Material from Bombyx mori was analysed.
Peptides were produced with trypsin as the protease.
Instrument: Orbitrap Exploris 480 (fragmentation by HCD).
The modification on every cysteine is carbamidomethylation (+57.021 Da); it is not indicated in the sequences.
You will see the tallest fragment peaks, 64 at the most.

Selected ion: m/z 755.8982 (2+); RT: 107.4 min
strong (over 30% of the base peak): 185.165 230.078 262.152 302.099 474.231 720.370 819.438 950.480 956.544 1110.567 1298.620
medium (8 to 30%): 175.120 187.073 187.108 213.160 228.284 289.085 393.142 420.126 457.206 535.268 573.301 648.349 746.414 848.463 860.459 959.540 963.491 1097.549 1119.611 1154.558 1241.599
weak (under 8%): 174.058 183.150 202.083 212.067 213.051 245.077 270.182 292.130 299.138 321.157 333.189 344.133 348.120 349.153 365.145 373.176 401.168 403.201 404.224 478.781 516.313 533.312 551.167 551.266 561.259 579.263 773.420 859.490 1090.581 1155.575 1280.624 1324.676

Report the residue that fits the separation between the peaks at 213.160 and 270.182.
Observed difference: 57.022. Matching residue: glycine (G). Residue mass: 57.021.

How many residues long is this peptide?
14 residues in total.

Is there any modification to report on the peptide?
Modifications to report: none.

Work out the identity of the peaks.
{"y1": 175.120, "y2": 262.152, "y4": 474.231, "y5": 573.301, "y6": 720.370, "y7": 819.438, "y8": 950.480, "y9": 1097.549, "y11": 1241.599, "y12": 1298.620, "b2": 213.160, "b3": 270.182, "y4-NH3": 457.206, "y12-H2O": 1280.624, "a2": 185.165, "internal GSG": 202.083, "internal SGF": 292.130, "internal GSGF": 349.153}

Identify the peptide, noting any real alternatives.
LVGSGFMVFVPDSR
Est. probability: 90%
Probably mixed in: DNYYPITEILDR [z=2] - b2 230.078, b3 393.142, y4 516.313, y7 859.490, y8 956.544, y9 1119.611